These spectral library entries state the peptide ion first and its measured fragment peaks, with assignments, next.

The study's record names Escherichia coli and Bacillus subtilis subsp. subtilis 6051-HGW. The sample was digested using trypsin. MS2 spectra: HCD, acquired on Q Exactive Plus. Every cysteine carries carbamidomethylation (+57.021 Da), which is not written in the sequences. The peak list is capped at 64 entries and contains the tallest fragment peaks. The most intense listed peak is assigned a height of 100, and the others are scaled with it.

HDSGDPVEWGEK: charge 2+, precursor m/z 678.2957
m/z: 93.8244, rel: 3
m/z: 96.7793, rel: 14
m/z: 110.0715, rel: 100, label: imm H
m/z: 124.9266, rel: 2
m/z: 129.1024, rel: 4, label: y1-H2O+
m/z: 130.0655, rel: 2
m/z: 130.0862, rel: 4, label: y1-NH3+
m/z: 147.1122, rel: 10, label: y1+
m/z: 159.0915, rel: 6, label: imm W
m/z: 169.1336, rel: 3
m/z: 175.1184, rel: 3
m/z: 181.1089, rel: 9
m/z: 195.0876, rel: 11
m/z: 235.0814, rel: 3, label: b2-H2O+
m/z: 253.0928, rel: 63, label: b2+
m/z: 253.1188, rel: 3
m/z: 258.1456, rel: 3, label: y2-H2O+
m/z: 275.8029, rel: 3
m/z: 281.3119, rel: 3
m/z: 322.1147, rel: 2, label: b3-H2O+
m/z: 325.1848, rel: 3
m/z: 333.1751, rel: 17, label: y3+
m/z: 333.2667, rel: 3
m/z: 340.1246, rel: 4, label: b3+
m/z: 373.1540, rel: 3
m/z: 450.2465, rel: 5
m/z: 484.1834, rel: 4
m/z: 494.1630, rel: 9, label: b5-H2O+
m/z: 512.1719, rel: 39, label: b5+
m/z: 512.2417, rel: 3
m/z: 517.0930, rel: 2
m/z: 519.2543, rel: 23, label: y4+
m/z: 536.2465, rel: 4
m/z: 545.6827, rel: 2
m/z: 648.3040, rel: 4, label: y5+
m/z: 669.2861, rel: 14, label: prec-H2O++
m/z: 669.8066, rel: 10
m/z: 708.2927, rel: 4, label: b7+
m/z: 837.3300, rel: 17, label: b8+
m/z: 844.4193, rel: 52, label: y7+
m/z: 1016.4823, rel: 3
m/z: 1103.4930, rel: 24, label: y10+
m/z: 1103.8733, rel: 3
m/z: 1197.4620, rel: 4
m/z: 1218.5128, rel: 25, label: y11+
m/z: 1219.5466, rel: 12
P(correct): 0.99

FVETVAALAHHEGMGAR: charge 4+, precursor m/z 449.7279
m/z: 129.1022, rel: 36
m/z: 130.0862, rel: 24
m/z: 131.0805, rel: 12
m/z: 140.0704, rel: 10
m/z: 147.1127, rel: 35
m/z: 157.1333, rel: 12, label: internal-AL-CO
m/z: 166.0610, rel: 14
m/z: 173.1285, rel: 20, label: internal-TV-CO
m/z: 175.1185, rel: 16, label: y1+
m/z: 185.0915, rel: 12
m/z: 185.1278, rel: 9, label: internal-AL
m/z: 200.1392, rel: 11
m/z: 201.1232, rel: 19, label: internal-TV
m/z: 203.1201, rel: 8
m/z: 209.1034, rel: 18, label: internal-AH
m/z: 213.0868, rel: 17
m/z: 217.1366, rel: 17
m/z: 218.1499, rel: 51
m/z: 219.1491, rel: 100, label: a2+
m/z: 220.1069, rel: 12
m/z: 229.1169, rel: 8, label: internal-VE
m/z: 237.1340, rel: 43
m/z: 245.1313, rel: 13
m/z: 247.1440, rel: 28, label: b2+
m/z: 247.6395, rel: 14
m/z: 249.0984, rel: 10, label: internal-HE-H2O
m/z: 256.1646, rel: 8, label: internal-AAL
m/z: 266.1487, rel: 9
m/z: 267.1086, rel: 12, label: internal-HE
m/z: 294.1445, rel: 15
m/z: 303.1768, rel: 13, label: y3+
m/z: 310.1135, rel: 10
m/z: 312.1544, rel: 18
m/z: 316.1686, rel: 8
m/z: 322.1870, rel: 9, label: internal-LAH
m/z: 331.2335, rel: 31
m/z: 379.1729, rel: 28, label: y7++
m/z: 383.1890, rel: 10
m/z: 409.1817, rel: 23
m/z: 447.7022, rel: 44, label: y8++
m/z: 459.2204, rel: 12, label: b4-H2O+
m/z: 462.2739, rel: 70
m/z: 464.2720, rel: 16
m/z: 477.2351, rel: 10, label: b4+
m/z: 483.2213, rel: 42, label: y9++
m/z: 491.2366, rel: 35, label: y5+
m/z: 494.2703, rel: 8
m/z: 522.2669, rel: 20
m/z: 538.2233, rel: 9
m/z: 539.7625, rel: 38, label: y10++
m/z: 561.3423, rel: 29
m/z: 575.2822, rel: 53, label: y11++
m/z: 610.8001, rel: 60, label: y12++
m/z: 620.2805, rel: 41, label: y6+
m/z: 637.2925, rel: 39
m/z: 660.3340, rel: 18, label: y13++
m/z: 708.4081, rel: 12
m/z: 709.4146, rel: 13
m/z: 710.8585, rel: 9, label: y14++
m/z: 757.3411, rel: 74, label: y7+
m/z: 784.3599, rel: 22
m/z: 785.3630, rel: 32
m/z: 894.3984, rel: 22, label: y8+
m/z: 965.4342, rel: 13, label: y9+
P(correct): 0.99